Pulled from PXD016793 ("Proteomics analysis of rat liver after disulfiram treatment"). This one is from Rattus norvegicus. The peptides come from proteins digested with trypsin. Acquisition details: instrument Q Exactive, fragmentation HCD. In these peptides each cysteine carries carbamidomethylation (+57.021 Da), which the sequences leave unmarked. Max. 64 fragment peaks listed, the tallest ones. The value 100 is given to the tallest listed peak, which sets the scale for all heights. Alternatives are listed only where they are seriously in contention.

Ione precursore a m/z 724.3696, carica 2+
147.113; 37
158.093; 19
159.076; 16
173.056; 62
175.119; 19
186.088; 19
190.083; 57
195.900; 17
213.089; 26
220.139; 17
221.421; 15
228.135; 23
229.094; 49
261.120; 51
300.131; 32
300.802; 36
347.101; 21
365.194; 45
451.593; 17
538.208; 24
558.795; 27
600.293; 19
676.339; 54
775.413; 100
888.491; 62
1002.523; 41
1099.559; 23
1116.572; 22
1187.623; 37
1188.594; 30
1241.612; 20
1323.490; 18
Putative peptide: VAGHPDVVINNAAGN - almost certain
Mods: none
Formula: C61H98N20O21
Theoretical neutral mass: 1446.7215 Da
Share of listed intensity explained: 73%
Bonds covered: 9 of 14
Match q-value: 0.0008
From protein: 2,4-dienoyl-CoA reductase [(3E)-enoyl-CoA-producing], mitochondrial (Decr1, Q64591)
Measured neutral mass: 1446.725 Da
Fragment assignments:
147.113; 37 <n/a>
158.093; 19 <NA-CO internal>
159.076; 16 <n/a>
173.056; 62 <y2-NH3>
175.119; 19 <n/a>
186.088; 19 <NA internal>
190.083; 57 <y2>
195.900; 17 <n/a>
213.089; 26 <PD internal>
220.139; 17 <n/a>
221.421; 15 <n/a>
228.135; 23 <b3>
229.094; 49 <NN internal>
261.120; 51 <y3>
300.131; 32 <NNA internal>
300.802; 36 <n/a>
347.101; 21 <n/a>
365.194; 45 <b4>
451.593; 17 <n/a>
538.208; 24 <n/a>
558.795; 27 <b11^2>
600.293; 19 <n/a>
676.339; 54 <b7>
775.413; 100 <b8>
888.491; 62 <b9>
1002.523; 41 <b10>
1099.559; 23 <b11-NH3>
1116.572; 22 <b11>
1187.623; 37 <b12>
1188.594; 30 <n/a>
1241.612; 20 <b13-NH3>
1323.490; 18 <n/a>